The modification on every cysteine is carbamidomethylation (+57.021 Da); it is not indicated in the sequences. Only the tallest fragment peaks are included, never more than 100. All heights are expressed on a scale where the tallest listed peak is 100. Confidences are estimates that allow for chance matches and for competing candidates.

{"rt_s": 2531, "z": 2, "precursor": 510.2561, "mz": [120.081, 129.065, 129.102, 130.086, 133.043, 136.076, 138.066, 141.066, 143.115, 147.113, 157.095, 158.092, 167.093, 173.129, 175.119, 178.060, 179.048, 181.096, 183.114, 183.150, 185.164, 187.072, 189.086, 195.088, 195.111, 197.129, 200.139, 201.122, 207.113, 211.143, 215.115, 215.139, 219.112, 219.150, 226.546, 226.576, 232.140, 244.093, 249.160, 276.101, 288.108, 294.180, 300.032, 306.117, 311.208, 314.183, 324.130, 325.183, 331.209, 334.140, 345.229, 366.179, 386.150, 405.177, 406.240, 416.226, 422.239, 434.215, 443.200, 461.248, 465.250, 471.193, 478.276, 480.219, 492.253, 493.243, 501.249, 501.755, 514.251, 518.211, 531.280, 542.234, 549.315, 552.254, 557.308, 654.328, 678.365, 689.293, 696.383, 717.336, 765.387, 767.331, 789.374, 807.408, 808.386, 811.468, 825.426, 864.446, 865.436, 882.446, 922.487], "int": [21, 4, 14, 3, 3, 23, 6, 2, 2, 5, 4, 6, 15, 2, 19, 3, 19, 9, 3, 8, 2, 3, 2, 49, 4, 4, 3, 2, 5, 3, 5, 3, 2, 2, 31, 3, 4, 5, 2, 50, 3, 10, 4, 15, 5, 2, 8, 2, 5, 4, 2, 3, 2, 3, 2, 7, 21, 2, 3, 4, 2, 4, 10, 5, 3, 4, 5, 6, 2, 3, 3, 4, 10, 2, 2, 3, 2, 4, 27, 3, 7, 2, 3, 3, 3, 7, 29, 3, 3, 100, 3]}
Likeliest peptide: HGEFAFVGR (99%)
Calculated monoisotopic mass: 1018.4985 Da
Error: -0.8 ppm
Backbone bonds with an ion: 8 of 8
Protein match: Probable GTP-binding protein EngB (engB, A0ABX5QUV4)
Location: 24-32
Species: Fervidobacterium changbaicum
Observed mass: 1018.498 Da
Cleavage: one end was not made by the enzyme
Order not fixed by the main ion series: none
Fragment matches:
175.119  y1
232.140  y2
331.209  y3
478.276  y4
549.315  y5
696.383  y6
825.426  y7
882.446  y8
195.088  b2
324.130  b3
471.193  b4
542.234  b5
158.092  y1-17
215.115  y2-17
314.183  y3-17
461.248  y4-17
807.408  y7-18
306.117  b3-18
167.093  a2
443.200  a4
501.249  prec-18(2+)
129.102  internal VG-28
157.095  internal VG
187.072  internal GE
219.112  internal FA
334.140  internal GEF
366.179  internal FAF
405.177  internal GEFA
465.250  internal FAFV
120.081  imm F
501.755  prec-18(2+)+i

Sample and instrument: The sample was taken from Fervidobacterium changbaicum. Sample details: strain: CBS-1; genome: CP026721. Protease for the digest: trypsin. Data were collected on Orbitrap Exploris 480.